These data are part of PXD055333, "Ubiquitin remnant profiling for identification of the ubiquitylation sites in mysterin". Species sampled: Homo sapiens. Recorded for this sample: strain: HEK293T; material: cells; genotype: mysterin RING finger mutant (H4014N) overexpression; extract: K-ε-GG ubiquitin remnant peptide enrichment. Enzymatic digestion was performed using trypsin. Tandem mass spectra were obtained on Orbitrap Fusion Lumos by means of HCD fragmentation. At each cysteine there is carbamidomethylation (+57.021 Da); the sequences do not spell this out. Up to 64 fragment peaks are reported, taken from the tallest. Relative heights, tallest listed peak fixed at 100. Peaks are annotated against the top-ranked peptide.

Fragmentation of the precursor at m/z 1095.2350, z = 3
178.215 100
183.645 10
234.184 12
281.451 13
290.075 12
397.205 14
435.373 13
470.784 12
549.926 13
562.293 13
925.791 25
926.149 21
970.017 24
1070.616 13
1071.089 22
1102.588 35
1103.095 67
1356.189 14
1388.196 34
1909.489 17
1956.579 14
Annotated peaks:
970.017  y15++
1102.588  y18++
397.205  b4
1103.095  y18++ 13C
Hits:
1. ADIPLPEGEASPPAPPLK[+114.0429]QVLEM[+15.9949]QEQLQK	speculative, 35%
2. ADIPLPEGEASPPAPPLKQVLEM[+15.9949]QEQLQK[+114.0429]	speculative, 25%
Precursor neutral mass: 3282.683 Da